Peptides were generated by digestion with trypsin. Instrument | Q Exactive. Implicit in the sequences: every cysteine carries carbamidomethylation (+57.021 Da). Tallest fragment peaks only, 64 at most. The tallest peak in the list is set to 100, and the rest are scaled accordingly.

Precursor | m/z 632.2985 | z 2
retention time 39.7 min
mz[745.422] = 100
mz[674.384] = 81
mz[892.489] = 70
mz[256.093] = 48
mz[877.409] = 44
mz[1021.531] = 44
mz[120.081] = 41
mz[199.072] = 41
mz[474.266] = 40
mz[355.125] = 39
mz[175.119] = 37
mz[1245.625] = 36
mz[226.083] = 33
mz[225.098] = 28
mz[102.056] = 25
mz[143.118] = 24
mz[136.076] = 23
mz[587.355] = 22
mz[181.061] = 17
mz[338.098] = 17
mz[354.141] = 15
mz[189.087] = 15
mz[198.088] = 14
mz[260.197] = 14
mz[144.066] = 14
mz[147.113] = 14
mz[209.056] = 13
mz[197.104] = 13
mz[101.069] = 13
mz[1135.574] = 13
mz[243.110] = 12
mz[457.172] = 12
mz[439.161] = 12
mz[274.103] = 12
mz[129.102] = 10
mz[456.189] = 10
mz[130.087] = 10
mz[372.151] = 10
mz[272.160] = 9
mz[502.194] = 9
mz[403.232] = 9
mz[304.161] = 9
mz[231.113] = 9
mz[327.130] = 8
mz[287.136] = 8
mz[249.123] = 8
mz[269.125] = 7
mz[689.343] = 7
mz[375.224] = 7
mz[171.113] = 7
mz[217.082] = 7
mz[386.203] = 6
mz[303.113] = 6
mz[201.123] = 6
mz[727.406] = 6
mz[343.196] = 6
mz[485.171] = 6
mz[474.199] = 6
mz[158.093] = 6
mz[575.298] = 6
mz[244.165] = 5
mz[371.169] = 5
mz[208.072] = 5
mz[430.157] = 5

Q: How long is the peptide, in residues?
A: Length: 12 residues.

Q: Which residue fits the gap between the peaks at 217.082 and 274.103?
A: Observed 57.021, residue mass 57.021, matched to glycine (G).

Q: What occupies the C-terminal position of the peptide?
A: Lysine (K)

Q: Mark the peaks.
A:
102.056: E immonium
129.102: y(1)-H2O+
130.087: y(1)-NH3+
147.113: y(1)+
189.087: a(2)+
199.072: b(2)-H2O+
217.082: b(2)+
256.093: b(3)-H2O+
260.197: y(2)+
274.103: b(3)+
375.224: y(3)+
575.298: y(5)+
689.343: y(6)+
877.409: y(8)+

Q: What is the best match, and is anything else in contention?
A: DTGIGMNAEDLK
Reliability: 99%
Not ruled out: none
Probably mixed in: QNEFASIAVER (2+, m/z 632.32): y(1)+ 175.119, b(2)+ 243.110, y(2)+ 304.161, b(3)+ 372.151, y(3)+ 403.232, y(4)+ 474.266, y(5)+ 587.355, y(6)+ 674.384, y(7)+ 745.422, y(8)+ 892.489, y(9)+ 1021.531, y(10)+ 1135.574